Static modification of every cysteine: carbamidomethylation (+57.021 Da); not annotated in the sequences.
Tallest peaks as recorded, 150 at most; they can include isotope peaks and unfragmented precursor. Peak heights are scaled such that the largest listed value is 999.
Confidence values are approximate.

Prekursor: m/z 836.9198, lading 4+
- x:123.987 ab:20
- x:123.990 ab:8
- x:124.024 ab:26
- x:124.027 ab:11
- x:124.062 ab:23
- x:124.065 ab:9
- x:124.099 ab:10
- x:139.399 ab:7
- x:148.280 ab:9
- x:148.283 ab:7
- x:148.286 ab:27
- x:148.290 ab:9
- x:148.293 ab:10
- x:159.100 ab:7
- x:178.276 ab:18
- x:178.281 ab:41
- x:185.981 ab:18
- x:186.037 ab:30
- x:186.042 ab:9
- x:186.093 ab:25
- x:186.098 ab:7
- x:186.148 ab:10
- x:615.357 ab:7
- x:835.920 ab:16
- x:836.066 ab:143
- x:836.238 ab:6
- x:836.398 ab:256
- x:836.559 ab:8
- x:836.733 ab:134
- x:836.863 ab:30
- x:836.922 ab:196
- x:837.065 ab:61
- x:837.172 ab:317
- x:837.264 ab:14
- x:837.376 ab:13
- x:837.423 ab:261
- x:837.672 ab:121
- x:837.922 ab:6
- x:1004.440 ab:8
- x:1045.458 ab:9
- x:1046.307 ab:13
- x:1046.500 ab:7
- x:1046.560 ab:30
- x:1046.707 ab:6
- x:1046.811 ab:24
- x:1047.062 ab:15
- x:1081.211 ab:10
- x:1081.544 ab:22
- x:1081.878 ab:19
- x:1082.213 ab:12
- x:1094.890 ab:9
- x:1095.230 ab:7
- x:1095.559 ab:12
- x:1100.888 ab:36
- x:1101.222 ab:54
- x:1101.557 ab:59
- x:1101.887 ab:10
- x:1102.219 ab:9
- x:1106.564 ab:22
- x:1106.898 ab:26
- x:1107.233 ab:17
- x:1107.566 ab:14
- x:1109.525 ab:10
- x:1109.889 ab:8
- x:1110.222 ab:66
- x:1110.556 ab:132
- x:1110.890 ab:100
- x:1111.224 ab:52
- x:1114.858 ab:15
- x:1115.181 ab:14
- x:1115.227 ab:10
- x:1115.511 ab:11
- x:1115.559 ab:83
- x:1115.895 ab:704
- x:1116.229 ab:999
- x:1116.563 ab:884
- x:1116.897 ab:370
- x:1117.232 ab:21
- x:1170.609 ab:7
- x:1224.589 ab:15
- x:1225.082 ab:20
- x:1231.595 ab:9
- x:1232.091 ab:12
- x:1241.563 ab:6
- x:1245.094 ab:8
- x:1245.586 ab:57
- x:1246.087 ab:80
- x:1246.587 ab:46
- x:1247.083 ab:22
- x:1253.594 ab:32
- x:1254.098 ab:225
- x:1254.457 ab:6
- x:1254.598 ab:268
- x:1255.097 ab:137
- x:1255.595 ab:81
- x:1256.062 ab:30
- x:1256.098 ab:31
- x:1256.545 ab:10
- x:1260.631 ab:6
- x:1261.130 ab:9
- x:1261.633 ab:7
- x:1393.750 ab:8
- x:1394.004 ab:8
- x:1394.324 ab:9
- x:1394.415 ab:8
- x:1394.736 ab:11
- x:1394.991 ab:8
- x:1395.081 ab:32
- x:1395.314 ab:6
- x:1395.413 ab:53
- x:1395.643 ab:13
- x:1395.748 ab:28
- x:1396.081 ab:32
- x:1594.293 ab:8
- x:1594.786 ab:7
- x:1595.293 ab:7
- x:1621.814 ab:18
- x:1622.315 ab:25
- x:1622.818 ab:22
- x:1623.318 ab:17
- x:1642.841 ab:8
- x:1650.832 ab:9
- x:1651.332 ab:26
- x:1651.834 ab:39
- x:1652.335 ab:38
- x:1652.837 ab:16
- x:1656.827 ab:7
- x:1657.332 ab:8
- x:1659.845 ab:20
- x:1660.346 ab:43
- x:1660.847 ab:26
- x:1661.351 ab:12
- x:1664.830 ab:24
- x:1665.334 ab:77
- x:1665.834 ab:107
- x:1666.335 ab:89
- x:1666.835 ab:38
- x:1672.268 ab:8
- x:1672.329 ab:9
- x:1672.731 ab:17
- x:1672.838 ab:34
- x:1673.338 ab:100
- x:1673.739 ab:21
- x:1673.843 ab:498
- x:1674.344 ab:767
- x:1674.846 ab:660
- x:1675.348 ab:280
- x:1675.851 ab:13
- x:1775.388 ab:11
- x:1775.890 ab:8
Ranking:
  SHVLAM(+15.99)PGETTTPVQGSNRLPPSPLSSSTSHR, 0.60
Fragment matches:
| m/z | ion |
|---|---|
| 837.172 | precursor++++ iso1 |
| 837.423 | precursor++++ iso2 |
| 836.922 | precursor++++ |
| 837.672 | precursor++++ iso3 |
| 1673.338 | precursor++ iso1 |
| 1115.559 | precursor+++ |
| 1672.838 | precursor++ |
| 1081.544 | z31+++ iso1 |
| 1081.878 | z31+++ iso2 |
| 1082.213 | z31+++ iso3 |
| 1081.211 | z31+++ |
| 1261.130 | z24++ iso1 |
| 1594.293 | c31++ |
| 1595.293 | c31++ iso2 |
| 1261.633 | z24++ iso2 |
| 159.100 | z1 |
| 1594.786 | c31++ iso1 |
| 1260.631 | z24++ |

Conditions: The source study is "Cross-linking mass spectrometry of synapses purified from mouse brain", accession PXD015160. The sample was sourced from Mus musculus. Experimental condition: material: hippocampal synaptosomes; treatment: DSSO cross-linking. Protease for the digest: trypsin. For these measurements the instrument was LTQ Orbitrap and fragmentation was done by ETD.